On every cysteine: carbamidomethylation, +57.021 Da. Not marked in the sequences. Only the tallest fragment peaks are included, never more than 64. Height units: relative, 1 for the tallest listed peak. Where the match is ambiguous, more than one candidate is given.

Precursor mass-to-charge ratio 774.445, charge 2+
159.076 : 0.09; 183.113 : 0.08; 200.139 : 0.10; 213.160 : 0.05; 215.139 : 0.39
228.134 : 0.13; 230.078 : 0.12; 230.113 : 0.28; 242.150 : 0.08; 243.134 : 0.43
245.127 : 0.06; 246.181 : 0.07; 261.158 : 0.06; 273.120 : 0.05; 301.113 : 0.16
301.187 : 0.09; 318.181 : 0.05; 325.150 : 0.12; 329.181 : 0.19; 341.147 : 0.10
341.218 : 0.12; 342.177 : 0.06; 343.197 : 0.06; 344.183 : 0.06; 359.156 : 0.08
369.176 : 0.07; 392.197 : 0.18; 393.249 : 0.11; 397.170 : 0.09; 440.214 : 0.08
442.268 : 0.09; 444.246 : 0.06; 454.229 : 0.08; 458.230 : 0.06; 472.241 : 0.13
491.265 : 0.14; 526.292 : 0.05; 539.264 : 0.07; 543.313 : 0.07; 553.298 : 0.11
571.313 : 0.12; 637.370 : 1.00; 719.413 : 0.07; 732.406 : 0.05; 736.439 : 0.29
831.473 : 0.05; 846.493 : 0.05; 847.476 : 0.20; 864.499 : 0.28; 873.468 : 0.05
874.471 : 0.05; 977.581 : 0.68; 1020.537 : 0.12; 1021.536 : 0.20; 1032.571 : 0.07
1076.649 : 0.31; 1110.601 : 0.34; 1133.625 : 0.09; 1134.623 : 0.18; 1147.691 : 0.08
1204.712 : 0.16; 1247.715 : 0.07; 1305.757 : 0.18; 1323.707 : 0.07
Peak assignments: 246.181 (y2 +VK), 393.249 (y3 +F), 637.370 (y5 +PF), 736.439 (y6 +V), 864.499 (y7 +Q), 977.581 (y8 +I), 1076.649 (y9 +V), 1147.691 (y10 +A), 1204.712 (y11 +G), 1305.757 (y12 +T), 243.134 (b2 +LE), 344.183 (b3 +T), 472.241 (b5 +GA), 571.313 (b6 +V), 719.413 (y6-NH3), 847.476 (y7-NH3), 454.229 (b5-H2O), 553.298 (b6-H2O), 215.139 (a2), 444.246 (a5), 543.313 (a6), 159.076 (TG internal), 200.139 (QV-CO internal), 213.160 (VI internal), 228.134 (QV internal), 230.113 (TGA internal), 242.150 (IQ internal), 245.127 (PF internal), 329.181 (TGAV internal), 341.218 (VIQ internal), 359.156 (ETGA internal), 392.197 (PFF internal), 491.265 (VPFF internal)
Assignment: LETGAVIQVPFFVK
Estimated confidence: 99%
Mods: none; Elemental formula: C75H118N16O19; Matched intensity: 69%; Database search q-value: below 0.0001; From protein: Elongation factor P (efp, O67376); Protein positions: 157-170; Observed mass: 1546.875 Da; Residues whose order the peaks leave open: L1-E2, P10-F11, V13-K14

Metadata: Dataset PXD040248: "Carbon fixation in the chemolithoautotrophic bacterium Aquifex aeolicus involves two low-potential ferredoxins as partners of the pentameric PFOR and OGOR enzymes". This one is from Aquifex aeolicus. Conditions of this sample: strain: VF5; material: cells; medium: SME mineral medium with thiosulfate under H2/CO2; time: late exponential phase; extract: total protein extract (5% SDS), S-Trap digestion. Cleaved with trypsin. Mass spectrometer Q Exactive, fragmentation HCD.